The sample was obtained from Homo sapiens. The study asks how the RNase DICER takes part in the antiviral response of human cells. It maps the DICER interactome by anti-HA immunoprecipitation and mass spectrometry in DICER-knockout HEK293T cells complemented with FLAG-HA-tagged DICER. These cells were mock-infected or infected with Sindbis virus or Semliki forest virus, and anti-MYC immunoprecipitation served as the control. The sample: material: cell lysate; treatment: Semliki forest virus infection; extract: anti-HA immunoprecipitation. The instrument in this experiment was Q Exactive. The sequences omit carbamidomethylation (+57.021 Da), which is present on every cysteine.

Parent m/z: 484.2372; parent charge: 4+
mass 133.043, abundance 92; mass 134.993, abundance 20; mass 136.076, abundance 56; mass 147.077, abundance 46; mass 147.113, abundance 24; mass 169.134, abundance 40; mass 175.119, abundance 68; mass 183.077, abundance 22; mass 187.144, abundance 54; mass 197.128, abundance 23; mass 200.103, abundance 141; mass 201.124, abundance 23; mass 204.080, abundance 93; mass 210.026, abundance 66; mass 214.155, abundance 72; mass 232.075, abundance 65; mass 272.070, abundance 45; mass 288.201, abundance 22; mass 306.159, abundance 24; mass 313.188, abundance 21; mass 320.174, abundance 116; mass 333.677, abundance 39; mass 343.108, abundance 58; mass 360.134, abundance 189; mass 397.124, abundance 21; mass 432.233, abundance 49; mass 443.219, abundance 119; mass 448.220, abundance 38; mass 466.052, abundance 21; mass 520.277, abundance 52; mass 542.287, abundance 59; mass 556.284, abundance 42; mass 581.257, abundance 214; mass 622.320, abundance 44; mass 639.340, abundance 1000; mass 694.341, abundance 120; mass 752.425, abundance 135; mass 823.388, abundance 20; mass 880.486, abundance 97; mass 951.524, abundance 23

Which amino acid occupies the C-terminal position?
Arginine [R].

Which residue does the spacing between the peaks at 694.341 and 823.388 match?
A difference of 129.047 is observed; it matches glutamate (E), residue mass 129.043.

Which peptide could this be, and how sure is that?
SSKYDLECAQIPVHMR
Chance of being right: 99%

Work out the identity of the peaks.
C(cam) immonium: 133.04
Y immonium: 136.08
a2: 147.08
PV-CO internal: 169.13
y1: 175.12
PV internal: 197.13
AQ internal: 200.10
CA-CO internal: 204.08
CA internal: 232.08
y2: 306.16
AQI internal: 313.19
y5(2+): 320.17
CAQ internal: 360.13
y7-NH3(2+): 432.23
y3: 443.22
b4-H2O: 448.22
KYDL internal: 520.28
y4: 542.29
y9(2+): 556.28
b5: 581.26
y5-NH3: 622.32
y5: 639.34
b6: 694.34
y6: 752.43
b7: 823.39
y7: 880.49
y8: 951.52

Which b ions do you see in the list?
b5, b6 and b7.

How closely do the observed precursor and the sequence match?
Referenced to the computed m/z of 484.2369, the error is +0.6 ppm.

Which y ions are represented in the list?
y1, y2, y3, y4, y5, y6, y7, y8 and y9.

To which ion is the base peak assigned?
m/z 639.340 represents y5, namely the last 5 residues (PVHMR), charge 1+.